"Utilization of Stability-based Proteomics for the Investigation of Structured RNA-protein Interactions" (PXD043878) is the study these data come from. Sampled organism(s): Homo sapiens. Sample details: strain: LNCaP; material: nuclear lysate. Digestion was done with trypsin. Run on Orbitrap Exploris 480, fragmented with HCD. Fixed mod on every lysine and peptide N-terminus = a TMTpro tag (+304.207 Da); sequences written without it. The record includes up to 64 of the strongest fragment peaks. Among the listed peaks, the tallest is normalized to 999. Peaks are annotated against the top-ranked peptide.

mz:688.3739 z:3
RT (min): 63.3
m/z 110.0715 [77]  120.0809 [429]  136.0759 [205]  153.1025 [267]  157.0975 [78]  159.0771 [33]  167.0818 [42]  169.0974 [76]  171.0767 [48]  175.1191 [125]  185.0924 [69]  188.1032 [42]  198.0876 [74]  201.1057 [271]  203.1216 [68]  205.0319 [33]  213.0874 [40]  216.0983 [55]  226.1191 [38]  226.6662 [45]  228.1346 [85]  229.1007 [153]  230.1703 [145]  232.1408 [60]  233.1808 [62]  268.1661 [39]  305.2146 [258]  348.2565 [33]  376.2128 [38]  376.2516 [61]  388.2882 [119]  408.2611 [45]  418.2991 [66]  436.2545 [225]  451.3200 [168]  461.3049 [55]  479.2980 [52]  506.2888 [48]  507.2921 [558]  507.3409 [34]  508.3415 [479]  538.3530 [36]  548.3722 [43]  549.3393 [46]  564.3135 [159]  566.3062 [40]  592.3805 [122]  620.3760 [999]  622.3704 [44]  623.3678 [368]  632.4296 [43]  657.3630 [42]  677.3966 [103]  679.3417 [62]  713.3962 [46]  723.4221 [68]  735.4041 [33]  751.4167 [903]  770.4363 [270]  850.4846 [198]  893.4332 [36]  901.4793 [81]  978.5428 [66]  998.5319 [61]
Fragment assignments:
* 620.3760 = b3
* 751.4167 = b4
* 507.2921 = b2
* 508.3415 = y2
* 120.0809 = F immonium
* 623.3678 = y3
* 201.1057 = internal PM-CO
* 770.4363 = y4
* 305.2146 = tag ion
* 436.2545 = b1
* 850.4846 = b5
* 451.3200 = y1
* 229.1007 = internal PM
* 592.3805 = a3
* 228.1346 = internal VQ
* 901.4793 = y5
* 157.0975 = internal SP-CO
* 198.0876 = internal QS-H2O
* 185.0924 = internal SP
* 723.4221 = a4
* 978.5428 = b6
* 998.5319 = y6
* 216.0983 = internal QS
* 479.2980 = a2
* 408.2611 = a1
* 188.1032 = internal QS-CO
* 167.0818 = internal SP-H2O
Call: MAIMVQSPMFDGK
ID confidence: 0.99
Close rivals: none close
Modifications: only the fixed ones
Error: +4.3 ppm
Matched intensity: 71%
Bond coverage: 12 of 12
From protein: Poly [ADP-ribose] polymerase 1 (PARP1, P09874)
Location: 35-47
Stretches of unproven order: none